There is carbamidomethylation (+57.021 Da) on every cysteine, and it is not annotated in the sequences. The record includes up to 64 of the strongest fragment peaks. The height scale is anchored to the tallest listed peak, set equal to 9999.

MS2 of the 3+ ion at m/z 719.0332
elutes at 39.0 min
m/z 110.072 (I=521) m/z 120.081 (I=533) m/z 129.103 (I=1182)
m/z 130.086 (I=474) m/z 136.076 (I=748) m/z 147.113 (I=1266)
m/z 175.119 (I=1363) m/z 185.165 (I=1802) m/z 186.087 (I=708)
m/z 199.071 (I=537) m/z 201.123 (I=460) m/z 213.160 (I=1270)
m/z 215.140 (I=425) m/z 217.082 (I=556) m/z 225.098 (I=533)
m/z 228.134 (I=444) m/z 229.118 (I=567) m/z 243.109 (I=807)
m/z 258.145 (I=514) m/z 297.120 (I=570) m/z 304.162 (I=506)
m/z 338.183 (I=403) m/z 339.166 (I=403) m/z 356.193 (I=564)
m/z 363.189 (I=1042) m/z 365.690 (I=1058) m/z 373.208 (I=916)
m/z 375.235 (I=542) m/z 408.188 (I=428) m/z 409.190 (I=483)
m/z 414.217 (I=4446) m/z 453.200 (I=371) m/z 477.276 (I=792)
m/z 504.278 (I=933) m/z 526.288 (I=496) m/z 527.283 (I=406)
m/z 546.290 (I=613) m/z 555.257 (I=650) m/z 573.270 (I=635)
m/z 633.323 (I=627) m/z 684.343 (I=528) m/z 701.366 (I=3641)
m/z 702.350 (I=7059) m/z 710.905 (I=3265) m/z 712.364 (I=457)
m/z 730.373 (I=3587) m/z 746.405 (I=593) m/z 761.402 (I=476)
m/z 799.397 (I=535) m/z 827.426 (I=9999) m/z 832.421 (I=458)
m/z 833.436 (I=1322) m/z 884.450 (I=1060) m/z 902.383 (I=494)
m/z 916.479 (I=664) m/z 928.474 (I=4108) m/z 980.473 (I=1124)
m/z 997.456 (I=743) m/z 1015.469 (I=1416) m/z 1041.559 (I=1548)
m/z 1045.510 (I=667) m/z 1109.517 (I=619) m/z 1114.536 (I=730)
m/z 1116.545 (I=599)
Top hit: IVEGQGQSSEVITPPEEISR
Confidence: 99%
Other candidates: -
Molecular formula: C91H151N25O35
Calculated mass: 2154.0804 Da
Error: -1.2 ppm
Backbone bonds with an ion: 13 of 19
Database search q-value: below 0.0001
Protein: Kinesin-like protein KIF1B (KIF1B, O60333)
Organism: Homo sapiens
Neutral mass: 2154.078 Da
Residues the ladder does not order: I1-V2, E3-Q5, G6-Q7, S9-E10, I18-S19
Identified fragments:
175.119: y1
375.235: y3
504.278: y4
633.323: y5
730.373: y6
365.690: y6 2+
827.426: y7
414.217: y7 2+
928.474: y8
1041.559: y9
213.160: b2
527.283: b5
712.364: b7
799.397: b8
1015.469: b10
1114.536: b11
997.456: b10-H2O
185.165: a2
186.087: GQ internal
199.071: SE-H2O internal
201.123: IS internal
215.140: IT internal
217.082: SE internal
229.118: VE internal
243.109: GQG internal
453.200: PPEE internal

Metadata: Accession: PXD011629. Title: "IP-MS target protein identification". The protease here was trypsin. Dissociation method: HCD.